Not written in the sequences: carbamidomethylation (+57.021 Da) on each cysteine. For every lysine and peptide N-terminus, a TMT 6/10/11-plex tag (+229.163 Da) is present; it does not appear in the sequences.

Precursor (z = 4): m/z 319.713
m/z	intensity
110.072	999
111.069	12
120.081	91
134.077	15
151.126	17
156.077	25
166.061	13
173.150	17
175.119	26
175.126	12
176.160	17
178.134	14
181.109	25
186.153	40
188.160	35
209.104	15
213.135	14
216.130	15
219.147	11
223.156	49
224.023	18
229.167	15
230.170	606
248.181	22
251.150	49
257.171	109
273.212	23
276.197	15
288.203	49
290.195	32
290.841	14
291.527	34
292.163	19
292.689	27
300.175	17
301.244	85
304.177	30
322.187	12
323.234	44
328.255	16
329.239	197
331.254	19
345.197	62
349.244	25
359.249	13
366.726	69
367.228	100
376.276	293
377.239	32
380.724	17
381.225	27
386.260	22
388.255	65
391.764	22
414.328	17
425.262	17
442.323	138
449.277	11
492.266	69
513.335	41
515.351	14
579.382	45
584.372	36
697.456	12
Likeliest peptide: VLHLAHK - 0.99
Calculated monoisotopic mass: 1274.8229 Da; Intensity explained: 70%; Protein's organism: Mus musculus; Observed mass: 1274.823 Da; Residues the ladder does not order: none
Peak identities: 376.276 [y1]; 513.335 [y2]; 257.171 [y2^2]; 584.372 [y3]; 292.689 [y3^2]; 697.456 [y4]; 175.119 [y4^4]; 329.239 [b1]; 442.323 [b2]; 579.382 [b3]; 290.195 [b3^2]; 359.249 [y1-NH3]; 301.244 [a1]; 414.328 [a2]; 181.109 [int(AH-CO)]; 209.104 [int(AH)]; 223.156 [int(LH-CO)]; 251.150 [int(LH)]; 322.187 [int(HLA)]; 110.072 [immonium H]; 230.170 [intact tag]

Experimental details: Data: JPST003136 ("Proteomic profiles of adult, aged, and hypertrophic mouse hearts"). Taxon: Mus musculus. The study examines how protein isoform usage in the mouse heart changes with age and with isoproterenol-induced pathological hypertrophy, compared with the fetal gene program. Adult and aged mice of both sexes received saline or isoproterenol by osmotic pump for 7 or 14 days. Left ventricle proteomes were multiplexed with TMT 10-plex. Conditions of this sample: strain: C57BL/6J; material: heart left ventricle. Protease: trypsin. Tandem mass spectra were obtained on Q Exactive by means of HCD fragmentation.